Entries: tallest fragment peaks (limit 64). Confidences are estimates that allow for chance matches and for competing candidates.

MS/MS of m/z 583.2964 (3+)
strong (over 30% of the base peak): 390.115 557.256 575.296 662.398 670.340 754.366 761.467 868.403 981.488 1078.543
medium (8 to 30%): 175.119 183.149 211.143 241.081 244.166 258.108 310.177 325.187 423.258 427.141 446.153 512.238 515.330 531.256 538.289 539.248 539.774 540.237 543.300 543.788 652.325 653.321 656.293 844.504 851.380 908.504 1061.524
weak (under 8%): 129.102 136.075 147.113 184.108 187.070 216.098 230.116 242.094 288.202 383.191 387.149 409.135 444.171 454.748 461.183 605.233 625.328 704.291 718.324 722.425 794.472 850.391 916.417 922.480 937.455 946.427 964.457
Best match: QEEGLLPLNTDDIYK
Certainty: 99%
Modified residues: none | Chemical formula: C77H122N18O28 | Calculated monoisotopic mass: 1746.8676 Da | Explained intensity: 59% | Cleavages seen: 13 of 14 | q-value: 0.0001 | Source protein: Fatty acid synthase (LOC113498344, A0A7E5W0P0) | Position in protein: 986-1000 | Species: Trichoplusia ni | Neutral mass: 1746.867 Da | Order taken from the database: Q1-E2
Peak identities: y1-H2O at 129.102 | imm Y at 136.075 | y1 at 147.113 | int. LP-CO at 183.149 | int. EG at 187.070 | int. LP at 211.143 | int. NT at 216.098 | a2 at 230.116 | b2-NH3 at 241.081 | b2 at 258.108 | y2 at 310.177 | int. PLN at 325.187 | b3 at 387.149 | y3 at 423.258 | b4-NH3 at 427.141 | b4 at 444.171 | int. NTDD at 446.153 | y9-NH3^2+ at 531.256 | y4 at 538.289 | b5-H2O at 539.248 | y9^2+ at 539.774 | b5 at 557.256 | b6-H2O at 652.325 | y5 at 653.321 | int. PLNTDD at 656.293 | b6 at 670.340 | y6 at 754.366 | y7-H2O at 850.391 | y7-NH3 at 851.380 | y7 at 868.403 | y8-NH3 at 964.457 | y8 at 981.488 | y9-NH3 at 1061.524 | y9 at 1078.543

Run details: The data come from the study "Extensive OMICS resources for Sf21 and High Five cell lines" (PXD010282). The study covers Spodoptera frugiperda and Trichoplusia ni. Sample details: strain: High Five; material: cells; extract: tryptic peptides, high pH reversed-phase prefractionated; method: MaxQuant Andromeda peak list, HCD FTMS. Cleaved with trypsin. Fragments with a clear isotope pattern were recalculated as singly charged ions.